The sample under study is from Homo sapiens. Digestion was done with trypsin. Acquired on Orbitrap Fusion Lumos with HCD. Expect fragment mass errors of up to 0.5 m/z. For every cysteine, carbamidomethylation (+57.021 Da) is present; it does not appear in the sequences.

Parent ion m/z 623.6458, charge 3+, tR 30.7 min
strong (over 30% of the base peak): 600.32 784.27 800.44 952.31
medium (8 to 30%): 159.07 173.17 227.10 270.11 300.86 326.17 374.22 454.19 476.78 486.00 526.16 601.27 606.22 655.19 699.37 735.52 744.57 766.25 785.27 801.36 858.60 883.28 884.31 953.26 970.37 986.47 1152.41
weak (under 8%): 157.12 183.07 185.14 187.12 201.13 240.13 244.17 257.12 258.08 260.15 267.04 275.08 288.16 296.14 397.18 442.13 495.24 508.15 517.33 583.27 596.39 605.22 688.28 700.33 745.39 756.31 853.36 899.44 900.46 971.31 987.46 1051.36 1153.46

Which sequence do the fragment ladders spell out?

The precursor sits at m/z 623.6458 with charge 3+, so the neutral mass is 1867.916 Da.

y-ion ladder, read starting at the C-terminus, from H2O plus a proton (19.018):
y2 275.08: +256.06 = a mass that would fit K/Q + K/Q
y3 374.22: +99.14 = V
y5 600.32: +226.10 = tentatively E + P, or L/I + L/I, order unknown
y6 699.37: +99.05 = V
y7 800.44: +101.07 = T
y 986.47: +186.03 = tentatively W, or A + D, or E + G, or S + V, order unknown
From the last y ion to the whole peptide (MH+): 882.45 = a gap that this step does not resolve

With a proton (1.007) as the starting point, the b ladder from the N-terminus reads:
b2 159.07: +158.06 = tentatively A + S, or G + T, order unknown
b3 296.14: +137.07 = H
b4 397.18: +101.04 = T
b5 526.16: +128.98 = E
b6 655.19: +129.03 = E
b7 784.27: +129.08 = E
b8 883.28: +99.01 = V
b9 970.37: +87.09 = S

The complement of y 800.44 lies 99.12 from b 970.37: V

What the steps support is (158.06 Da)HTEEEVSVTV(226.10 Da)V(256.06 Da); they leave the rest open.

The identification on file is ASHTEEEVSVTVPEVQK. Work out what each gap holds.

158.06 Da is AS, whose residues add up to 158.069.
226.10 Da is PE, whose residues add up to 226.095.
256.06 Da is QK, whose residues add up to 256.154.
The peptide's calculated mass is 1867.916 Da.

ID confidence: confident
Matched peaks: 275.08 is y2 | 374.22 is y3 | 600.32 is y5 | 300.86 is y5++ | 699.37 is y6 | 800.44 is y7 | 986.47 is y9 | 159.07 is b2 | 296.14 is b3 | 397.18 is b4 | 526.16 is b5 | 655.19 is b6 | 784.27 is b7 | 883.28 is b8 | 442.13 is b8++ | 970.37 is b9 | 486.00 is b9++ | 257.12 is y2-H2O | 258.08 is y2-NH3 | 583.27 is y5-NH3 | 508.15 is b5-H2O | 766.25 is b7-H2O | 952.31 is b9-H2O | 476.78 is b9-H2O++ | 756.31 is a7 | 601.27 is y5 isotope | 700.33 is y6 isotope | 785.27 is b7 isotope | 801.36 is y7 isotope | 884.31 is b8 isotope | 953.26 is b9-H2O isotope | 971.31 is b9 isotope | 987.46 is y9 isotope